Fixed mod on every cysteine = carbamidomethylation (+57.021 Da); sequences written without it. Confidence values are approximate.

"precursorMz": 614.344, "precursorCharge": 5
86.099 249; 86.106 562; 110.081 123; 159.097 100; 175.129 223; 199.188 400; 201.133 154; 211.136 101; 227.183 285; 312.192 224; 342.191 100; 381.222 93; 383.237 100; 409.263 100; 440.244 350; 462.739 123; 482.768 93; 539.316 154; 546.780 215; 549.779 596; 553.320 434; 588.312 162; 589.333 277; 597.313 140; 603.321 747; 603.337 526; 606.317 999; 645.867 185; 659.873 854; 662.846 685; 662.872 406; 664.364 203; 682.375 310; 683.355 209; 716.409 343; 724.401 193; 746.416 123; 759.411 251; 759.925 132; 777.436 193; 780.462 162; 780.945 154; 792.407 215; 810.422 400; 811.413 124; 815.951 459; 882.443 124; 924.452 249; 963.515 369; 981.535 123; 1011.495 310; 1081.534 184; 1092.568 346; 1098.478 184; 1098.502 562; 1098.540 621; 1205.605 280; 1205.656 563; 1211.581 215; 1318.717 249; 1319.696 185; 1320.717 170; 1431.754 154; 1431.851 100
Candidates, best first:
#1 IPQVTTHWLEILQALLLSSNQELQHR [high, 99%]
Modifications: none | Chemical formula: C138H223N39O40 | Backbone bonds with an ion: 16 of 25 | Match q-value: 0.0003 | Source protein: Protein unc-45 homolog A (UNC45A, Q9H3U1) | Position in protein: 856-881
Identified fragments: y3+ at 440.244; y4+ at 553.320; y5+ at 682.375; y6+ at 810.422; y7+ at 924.452; y7++ at 462.739; y8+ at 1011.495; y9+ at 1098.540; y9++ at 549.779; y10++ at 606.317; y11++ at 662.846; b5+ at 539.316; b7+ at 777.436; b8+ at 963.515; b10++ at 603.321; b11+ at 1318.717; b11++ at 659.873; b12++ at 716.409; b14++ at 815.951; y5-H2O+ at 664.364; y6-H2O+ at 792.407; y10-H2O++ at 597.313; y13-NH3++ at 746.416; y20-H2O++ at 1205.656; b7-H2O+ at 759.411; Imm-L/I at 86.099

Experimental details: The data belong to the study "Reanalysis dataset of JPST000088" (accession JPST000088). Sample organism: Homo sapiens. Protease used: trypsin. MS instrument: TripleTOF 5600.